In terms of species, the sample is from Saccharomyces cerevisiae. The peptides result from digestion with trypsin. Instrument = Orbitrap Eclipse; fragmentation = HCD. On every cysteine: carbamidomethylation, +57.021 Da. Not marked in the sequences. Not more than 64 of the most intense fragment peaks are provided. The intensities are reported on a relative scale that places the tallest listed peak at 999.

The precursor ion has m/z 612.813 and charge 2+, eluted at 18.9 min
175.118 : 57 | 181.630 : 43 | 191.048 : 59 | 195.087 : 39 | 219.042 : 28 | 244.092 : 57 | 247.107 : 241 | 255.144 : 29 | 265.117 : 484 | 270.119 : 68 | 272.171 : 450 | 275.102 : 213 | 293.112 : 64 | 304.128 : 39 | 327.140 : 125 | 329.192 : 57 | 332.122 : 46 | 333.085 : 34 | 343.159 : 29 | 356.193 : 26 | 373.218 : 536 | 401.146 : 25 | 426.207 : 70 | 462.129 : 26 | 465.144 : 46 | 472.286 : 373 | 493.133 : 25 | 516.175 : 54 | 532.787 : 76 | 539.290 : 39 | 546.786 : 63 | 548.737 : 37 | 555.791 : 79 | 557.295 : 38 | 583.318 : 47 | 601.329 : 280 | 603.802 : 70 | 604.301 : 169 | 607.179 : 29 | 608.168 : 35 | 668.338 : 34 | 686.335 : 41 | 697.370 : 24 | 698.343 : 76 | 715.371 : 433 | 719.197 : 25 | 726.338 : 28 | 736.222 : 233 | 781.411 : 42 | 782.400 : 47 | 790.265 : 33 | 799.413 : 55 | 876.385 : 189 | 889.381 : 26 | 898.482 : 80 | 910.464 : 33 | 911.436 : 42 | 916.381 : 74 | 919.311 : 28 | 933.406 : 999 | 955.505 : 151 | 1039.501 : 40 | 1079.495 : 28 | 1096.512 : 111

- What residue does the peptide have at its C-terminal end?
  Asparagine, symbol N.

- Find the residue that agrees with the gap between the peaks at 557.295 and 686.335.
  The peaks are 129.040 apart, matching glutamate (E) with residue mass 129.043.

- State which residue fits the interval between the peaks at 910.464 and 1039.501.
  That is a gap of 129.037, so it matches glutamate (E) (residue mass 129.043).

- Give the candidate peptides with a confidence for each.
  KGEELEIVGHN - 0.99

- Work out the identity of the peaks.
  270.119 y2, 327.140 y3, 426.207 y4, 539.290 y5, 546.786 b10²⁺, 557.295 b5, 603.802 parent-H2O²⁺, 604.301 parent-NH3²⁺, 668.338 y6, 686.335 b6, 781.411 y7, 782.400 b7-NH3, 799.413 b7, 898.482 b8, 910.464 y8, 955.505 b9, 1039.501 y9, 1079.495 y10-NH3, 1096.512 y10

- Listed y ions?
  y2, y3, y4, y5, y6, y7, y8, y9 and y10.